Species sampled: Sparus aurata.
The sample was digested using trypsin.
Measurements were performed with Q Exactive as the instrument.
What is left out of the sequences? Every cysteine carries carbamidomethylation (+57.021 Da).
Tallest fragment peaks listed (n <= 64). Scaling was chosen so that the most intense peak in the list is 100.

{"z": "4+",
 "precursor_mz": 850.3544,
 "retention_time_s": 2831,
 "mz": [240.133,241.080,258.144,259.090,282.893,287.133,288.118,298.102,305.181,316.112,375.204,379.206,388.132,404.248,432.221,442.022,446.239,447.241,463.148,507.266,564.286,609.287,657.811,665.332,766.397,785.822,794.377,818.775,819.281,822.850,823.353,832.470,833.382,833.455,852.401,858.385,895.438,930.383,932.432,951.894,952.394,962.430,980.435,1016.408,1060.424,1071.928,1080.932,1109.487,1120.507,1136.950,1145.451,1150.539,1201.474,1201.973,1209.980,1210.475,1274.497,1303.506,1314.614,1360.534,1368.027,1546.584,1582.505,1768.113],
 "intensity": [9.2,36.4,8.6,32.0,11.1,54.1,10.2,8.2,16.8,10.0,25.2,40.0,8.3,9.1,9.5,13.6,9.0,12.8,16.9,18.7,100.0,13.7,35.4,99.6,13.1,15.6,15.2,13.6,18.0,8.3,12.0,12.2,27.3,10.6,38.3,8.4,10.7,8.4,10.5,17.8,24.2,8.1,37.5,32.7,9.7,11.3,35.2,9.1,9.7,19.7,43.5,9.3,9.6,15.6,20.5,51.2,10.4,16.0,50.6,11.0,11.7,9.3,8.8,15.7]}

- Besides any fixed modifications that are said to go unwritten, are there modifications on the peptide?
  No, nothing to report.

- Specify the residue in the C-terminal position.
  Arginine, symbol R.

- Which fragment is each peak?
  379.206 is y3 +FGR; 507.266 is y4 +Q; 564.286 is y5 +G; 665.332 is y6 +T; 794.377 is y7 +E; 980.435 is y9 +EG; 1109.487 is y10 +E; 858.385 is b7; 1360.534 is b11; 822.850 is b13++ +QR; 951.894 is b15++ +EE; 1016.408 is b16++ +E; 1080.932 is b17++ +E; 1145.451 is b18++ +E; 1209.980 is b19++ +E; 1274.497 is b20++ +E; 833.382 is y8-H2O; 962.430 is y9-H2O; 1071.928 is b17-H2O++; 1136.950 is b18-NH3++; 1201.474 is b19-NH3++; 240.133 is int. KE-H2O; 241.080 is int. EE-H2O; 258.144 is int. KE; 259.090 is int. EE; 287.133 is int. TGQ; 288.118 is int. GET; 298.102 is int. EEG-H2O; 316.112 is int. EEG; 388.132 is int. EEE; 823.353 is b13++ 13C; 952.394 is b15++ 13C; 1201.973 is b19-NH3++ 13C; 1210.475 is b19++ 13C

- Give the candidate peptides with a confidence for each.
  VKEEEENEDEEQREEEEEEEGETGQFGR [confident]

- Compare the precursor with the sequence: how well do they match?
  The theoretical value, m/z 850.3529, yields a relative error of +1.7 ppm.

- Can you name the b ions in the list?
  b7, b11, b13, b15, b16, b17, b18, b19 and b20.